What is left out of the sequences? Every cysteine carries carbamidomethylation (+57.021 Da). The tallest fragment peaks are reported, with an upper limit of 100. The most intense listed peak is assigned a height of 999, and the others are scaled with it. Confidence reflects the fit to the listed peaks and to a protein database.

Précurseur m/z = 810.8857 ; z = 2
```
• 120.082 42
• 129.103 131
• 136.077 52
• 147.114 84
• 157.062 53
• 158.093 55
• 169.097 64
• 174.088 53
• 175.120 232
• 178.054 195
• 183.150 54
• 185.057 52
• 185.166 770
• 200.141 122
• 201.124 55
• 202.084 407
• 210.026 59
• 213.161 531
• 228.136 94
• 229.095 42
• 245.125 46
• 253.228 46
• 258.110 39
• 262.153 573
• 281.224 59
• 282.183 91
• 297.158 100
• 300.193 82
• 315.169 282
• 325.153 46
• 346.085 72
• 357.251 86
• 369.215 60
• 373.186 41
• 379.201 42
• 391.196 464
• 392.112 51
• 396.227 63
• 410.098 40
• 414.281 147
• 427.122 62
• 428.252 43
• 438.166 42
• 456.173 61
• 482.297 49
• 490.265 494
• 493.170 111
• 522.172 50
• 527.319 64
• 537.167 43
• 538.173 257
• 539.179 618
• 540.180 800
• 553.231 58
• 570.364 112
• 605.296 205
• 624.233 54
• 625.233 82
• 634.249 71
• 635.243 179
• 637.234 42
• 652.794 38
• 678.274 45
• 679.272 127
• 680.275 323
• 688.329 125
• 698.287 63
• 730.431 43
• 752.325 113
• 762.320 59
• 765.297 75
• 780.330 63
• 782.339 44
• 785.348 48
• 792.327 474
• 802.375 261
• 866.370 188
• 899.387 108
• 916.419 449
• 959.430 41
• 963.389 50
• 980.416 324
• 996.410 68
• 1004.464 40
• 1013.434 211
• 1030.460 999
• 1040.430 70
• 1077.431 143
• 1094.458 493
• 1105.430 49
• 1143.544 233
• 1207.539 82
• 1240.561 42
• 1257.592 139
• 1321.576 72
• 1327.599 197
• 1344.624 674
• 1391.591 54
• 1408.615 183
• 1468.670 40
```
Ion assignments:
175.120,y(1)
262.153,y(2)
391.196,y(3)
490.265,y(4)
605.296,y(5)
752.325,y(6)
866.370,y(7)
980.416,y(8)
1094.458,y(9)
1207.539,y(10)
1321.576,y(11)
1408.615,y(12)
213.161,b(2)
300.193,b(3)
527.319,b(5)
158.093,y(1)-NH3
245.125,y(2)-NH3
373.186,y(3)-H2O
688.329,y(6)-CH4SO
916.419,y(8)-CH4SO
963.389,y(8)-NH3
1030.460,y(9)-CH4SO
1077.431,y(9)-NH3
1143.544,y(10)-CH4SO
1257.592,y(11)-CH4SO
1344.624,y(12)-CH4SO
1391.591,y(12)-NH3
282.183,b(3)-H2O
396.227,b(4)-H2O
185.166,a(2)
802.375,p-NH3++
297.158,internal LSN-H2O
315.169,internal LSN
428.252,internal LSNL
Plausible peptides:
1. VLSNLNNNM[+15.9949]DVESR (prob. 0.99)
Mods: oxidation on M9; Elemental formula: C64H109N21O26S; Bond coverage: 12 of 13; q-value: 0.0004; Protein's organism: Homo sapiens; Specificity: one end was not made by the enzyme; Order taken from the database: V1-L2

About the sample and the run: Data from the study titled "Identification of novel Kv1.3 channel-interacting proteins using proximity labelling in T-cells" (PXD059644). The sample is from Homo sapiens. Protein digestion was performed with trypsin. Analysis was carried out on Q Exactive. Where isotope peaks gave a fragment's charge, it was converted to its singly charged m/z.